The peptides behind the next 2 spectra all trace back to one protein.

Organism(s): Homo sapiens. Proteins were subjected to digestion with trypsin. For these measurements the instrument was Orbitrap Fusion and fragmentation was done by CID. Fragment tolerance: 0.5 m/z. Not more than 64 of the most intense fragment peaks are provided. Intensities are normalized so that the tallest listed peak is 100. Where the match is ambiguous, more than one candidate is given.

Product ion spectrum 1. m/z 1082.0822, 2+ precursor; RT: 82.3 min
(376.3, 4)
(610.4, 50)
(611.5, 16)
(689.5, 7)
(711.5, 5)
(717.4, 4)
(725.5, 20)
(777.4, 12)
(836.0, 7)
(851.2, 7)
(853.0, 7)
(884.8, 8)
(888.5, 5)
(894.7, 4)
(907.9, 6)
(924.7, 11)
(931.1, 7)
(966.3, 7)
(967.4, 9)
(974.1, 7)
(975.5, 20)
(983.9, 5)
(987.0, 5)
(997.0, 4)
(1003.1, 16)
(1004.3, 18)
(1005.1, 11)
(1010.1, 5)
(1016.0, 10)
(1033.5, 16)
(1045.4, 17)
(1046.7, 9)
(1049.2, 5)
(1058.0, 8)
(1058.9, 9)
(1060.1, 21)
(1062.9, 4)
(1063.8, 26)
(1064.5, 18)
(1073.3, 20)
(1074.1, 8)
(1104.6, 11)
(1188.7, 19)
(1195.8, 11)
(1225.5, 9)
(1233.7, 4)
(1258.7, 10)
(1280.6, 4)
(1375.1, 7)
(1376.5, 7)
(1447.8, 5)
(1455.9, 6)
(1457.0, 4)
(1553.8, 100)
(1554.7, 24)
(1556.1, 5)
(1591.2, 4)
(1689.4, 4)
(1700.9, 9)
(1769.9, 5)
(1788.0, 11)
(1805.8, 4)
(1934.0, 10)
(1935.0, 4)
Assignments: 376.3 y1 +K[+229.1629], 610.4 y3 +FS, 725.5 y4 +D, 888.5 y5 +Y, 975.5 y6 +S, 1104.6 y7 +E, 1233.7 y8 +E, 853.0 y10++ +NK[+229.1629], 1188.7 b6, 1553.8 b9 +SYD, 777.4 b9++, 1700.9 b10 +F, 1788.0 b11 +S, 894.7 b11++, 1258.7 b7-NH3, 1769.9 b11-H2O, 1073.3 parent-H2O++, 611.5 y3 isotope, 1554.7 b9 isotope
Possible peptides:
1. [+229.1629]-TQNK[+229.1629]EESYDFSK[+229.1629] 99%

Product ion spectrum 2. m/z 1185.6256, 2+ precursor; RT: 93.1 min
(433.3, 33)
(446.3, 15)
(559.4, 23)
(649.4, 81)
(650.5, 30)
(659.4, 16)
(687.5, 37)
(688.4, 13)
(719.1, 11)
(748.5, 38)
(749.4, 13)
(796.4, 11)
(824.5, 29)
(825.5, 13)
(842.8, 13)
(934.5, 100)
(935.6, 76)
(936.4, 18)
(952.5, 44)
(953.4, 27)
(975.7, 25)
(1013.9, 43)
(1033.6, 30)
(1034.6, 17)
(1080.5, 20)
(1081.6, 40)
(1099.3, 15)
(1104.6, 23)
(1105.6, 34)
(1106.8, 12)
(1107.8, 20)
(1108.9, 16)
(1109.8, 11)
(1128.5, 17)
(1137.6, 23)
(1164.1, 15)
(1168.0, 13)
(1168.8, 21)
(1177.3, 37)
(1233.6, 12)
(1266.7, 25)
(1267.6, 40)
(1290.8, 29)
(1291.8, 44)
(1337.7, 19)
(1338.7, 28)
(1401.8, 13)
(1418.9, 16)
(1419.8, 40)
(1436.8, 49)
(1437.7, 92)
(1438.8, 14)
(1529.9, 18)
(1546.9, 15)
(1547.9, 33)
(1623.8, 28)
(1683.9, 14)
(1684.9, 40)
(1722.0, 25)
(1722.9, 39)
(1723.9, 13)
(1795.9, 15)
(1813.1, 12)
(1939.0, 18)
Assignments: 433.3 y2 +GK[+229.1629], 649.4 y4 +SE, 748.5 y5 +V, 934.5 y6 +W, 1033.6 y7 +V, 1104.6 y8 +A, 1233.6 y9 +E, 1290.8 y10 +G, 1418.9 y11 +Q, 1546.9 y12 +Q, 1683.9 y13 +H, 842.8 y13++, 1013.9 y16++ +TIQ, 446.3 b2 +[+229.1629]-DT, 559.4 b3 +I, 687.5 b4 +Q, 824.5 b5 +H, 952.5 b6 +Q, 1080.5 b7 +Q, 1137.6 b8 +G, 1266.7 b9 +E, 1337.7 b10 +A, 1436.8 b11 +V, 719.1 b11++, 1722.0 b13 +WV, 1401.8 y11-NH3, 1529.9 y12-NH3, 659.4 a4, 796.4 a5, 650.5 y4 isotope, 688.4 b4 isotope, 749.4 y5 isotope, 825.5 b5 isotope, 935.6 y6 isotope, 953.4 b6 isotope, 1034.6 y7 isotope
Possible peptides:
1. [+229.1629]-DTIQHQQGEAVWVSEGK[+229.1629] 99%

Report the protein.
Tight junction protein 2 (TJP2, Q9UDY2).

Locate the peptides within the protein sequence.
DTIQHQQGEAVWVSEGK (873-889), TQNKEESYDFSK (1000-1011).

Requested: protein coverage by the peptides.
In residues: 29 of 1190, or 2%.